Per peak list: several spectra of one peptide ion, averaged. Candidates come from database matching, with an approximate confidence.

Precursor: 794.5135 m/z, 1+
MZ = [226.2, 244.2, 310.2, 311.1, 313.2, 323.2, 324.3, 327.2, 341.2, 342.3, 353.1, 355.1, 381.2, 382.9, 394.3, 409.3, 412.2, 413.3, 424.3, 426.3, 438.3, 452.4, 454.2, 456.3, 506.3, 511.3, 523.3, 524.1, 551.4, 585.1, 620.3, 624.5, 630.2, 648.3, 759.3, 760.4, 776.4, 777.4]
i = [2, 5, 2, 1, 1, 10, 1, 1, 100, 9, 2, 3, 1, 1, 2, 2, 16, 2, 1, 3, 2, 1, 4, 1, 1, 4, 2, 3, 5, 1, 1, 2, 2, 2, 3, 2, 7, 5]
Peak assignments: 341.2 is y3; 412.2 is y4; 323.2 is y3-H2O; 413.3 is y4 isotope
Plausible peptides:
- GLIVAPPK, probability 0.99
Modified residues: none | Formula: C38H67N9O9 | Intensity explained: 59% | Backbone bonds with an ion: 2 of 7 | Organism: Escherichia coli

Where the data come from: The sample material stems from Escherichia coli. Fragmentation mode: CID. Fragment m/z values are accurate only to about 0.5.